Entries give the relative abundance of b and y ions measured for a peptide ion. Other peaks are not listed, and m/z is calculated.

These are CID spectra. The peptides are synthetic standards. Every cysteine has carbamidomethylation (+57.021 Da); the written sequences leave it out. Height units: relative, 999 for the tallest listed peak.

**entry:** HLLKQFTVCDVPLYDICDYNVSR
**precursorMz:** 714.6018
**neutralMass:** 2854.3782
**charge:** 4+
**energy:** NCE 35
# peak_mz	relative abundance	label
207.47	1	b5+++
238.13	4	y4++
251.15	25	b2+
256.49	4	b6+++
262.15	59	y2+
290.17	3	b7+++
323.20	3	b8+++
361.22	36	y3+
364.23	9	b3+
377.18	8	y6++
384.23	8	b6++
447.90	22	b11+++
457.20	115	y7++
475.26	93	y4+
480.26	31	b12+++
484.29	33	b8++
492.33	22	b4+
513.74	46	y8++
564.31	48	b9++
571.25	89	y9++
572.30	75	b14+++
610.65	72	b15+++
620.39	50	b5+
621.82	72	b10++
638.33	143	y5+
652.78	66	y10++
671.35	484	b11++
709.32	1	y11++
719.88	26	b12++
740.03	21	b18+++
753.35	235	y6+
767.46	40	b6+
776.42	310	b13++
794.38	48	b19+++
807.39	23	y13++
831.39	9	y20+++
832.40	28	b20+++
857.95	208	b14++
865.42	431	b21+++
868.50	34	b7+
869.09	54	y21+++
906.78	28	y22+++
913.38	415	y7+
915.47	999	b15++
967.57	28	b8+
972.01	280	b16++
994.45	20	y16++
1026.47	26	y8+
1052.02	4	b17++
1109.54	40	b18++
1118.51	5	y18++
1127.60	10	b9+
1141.49	30	y9+
1182.54	10	y19++
1191.07	9	b19++
1242.63	6	b10+
1246.58	1	y20++
1248.09	18	b20++
1304.56	10	y10+
1341.70	11	b11+
1613.76	1	y13+
//

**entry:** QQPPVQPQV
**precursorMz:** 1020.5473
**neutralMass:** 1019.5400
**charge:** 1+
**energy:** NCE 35
# peak_mz	relative abundance	label
343.20	26	y3+
354.18	2	b3+
451.23	1	b4+
471.26	19	y4+
550.30	11	b5+
570.32	1	y5+
667.38	7	y6+
678.36	182	b6+
764.43	999	y7+
775.41	5	b7+
892.49	4	y8+
903.47	24	b8+
//

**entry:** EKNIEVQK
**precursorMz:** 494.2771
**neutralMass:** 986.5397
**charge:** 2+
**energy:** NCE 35
# peak_mz	relative abundance	label
147.11	6	y1+
243.14	2	b4++
252.14	4	y4++
258.14	9	b2+
275.17	5	y2+
308.69	1	y5++
357.20	5	b6++
365.71	5	y6++
372.19	9	b3+
374.24	27	y3+
421.22	7	b7++
429.76	42	y7++
485.27	999	b4+
503.28	29	y4+
614.31	8	b5+
616.37	28	y5+
713.38	13	b6+
730.41	79	y6+
841.44	14	b7+
858.50	2	y7+
//

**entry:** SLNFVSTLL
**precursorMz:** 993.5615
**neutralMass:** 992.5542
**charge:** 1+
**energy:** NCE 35
# peak_mz	relative abundance	label
315.17	3	b3+
346.23	1	y3+
433.27	3	y4+
462.23	25	b4+
532.33	23	y5+
561.30	146	b5+
648.34	52	b6+
679.40	16	y6+
749.38	142	b7+
793.45	15	y7+
862.47	999	b8+
//